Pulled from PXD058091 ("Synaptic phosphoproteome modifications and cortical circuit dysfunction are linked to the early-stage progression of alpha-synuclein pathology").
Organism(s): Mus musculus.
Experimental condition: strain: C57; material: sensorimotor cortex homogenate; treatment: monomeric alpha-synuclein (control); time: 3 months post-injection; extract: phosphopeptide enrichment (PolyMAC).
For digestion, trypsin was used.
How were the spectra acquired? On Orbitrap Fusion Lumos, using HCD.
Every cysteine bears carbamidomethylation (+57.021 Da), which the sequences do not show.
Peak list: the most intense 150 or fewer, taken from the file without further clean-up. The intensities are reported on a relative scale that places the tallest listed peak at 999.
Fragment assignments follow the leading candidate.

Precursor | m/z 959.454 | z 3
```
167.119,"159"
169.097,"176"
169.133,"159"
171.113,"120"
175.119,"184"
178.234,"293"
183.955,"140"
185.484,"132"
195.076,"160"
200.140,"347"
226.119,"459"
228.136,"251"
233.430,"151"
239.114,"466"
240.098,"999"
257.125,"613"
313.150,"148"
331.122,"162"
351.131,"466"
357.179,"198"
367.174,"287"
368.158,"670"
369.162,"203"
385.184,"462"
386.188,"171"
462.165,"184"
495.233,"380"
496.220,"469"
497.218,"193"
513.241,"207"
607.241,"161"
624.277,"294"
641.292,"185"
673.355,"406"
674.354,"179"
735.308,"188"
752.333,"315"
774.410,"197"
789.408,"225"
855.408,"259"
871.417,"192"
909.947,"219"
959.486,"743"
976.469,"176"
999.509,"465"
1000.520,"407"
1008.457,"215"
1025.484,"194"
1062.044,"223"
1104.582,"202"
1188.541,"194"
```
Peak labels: b2 +QQ 257.125; b3 +Q 385.184; b4 +Q 513.241; b5 +Q 641.292; b8 +QQQ 1025.484; b2-18 239.114; b2-17 240.098; b3-18 367.174; b3-17 368.158; b4-18 495.233; b4-17 496.220; b5-17 624.277; b6-17 752.333; b8-17 1008.457; b3-17 13C 369.162; b3 13C 386.188; b4-17 13C 497.218
Putative peptide: QQQQQQQQQQQQQQQEQLYKM[Oxidation]Q [possible, 60%]
Precursor neutral mass: 2875.340 Da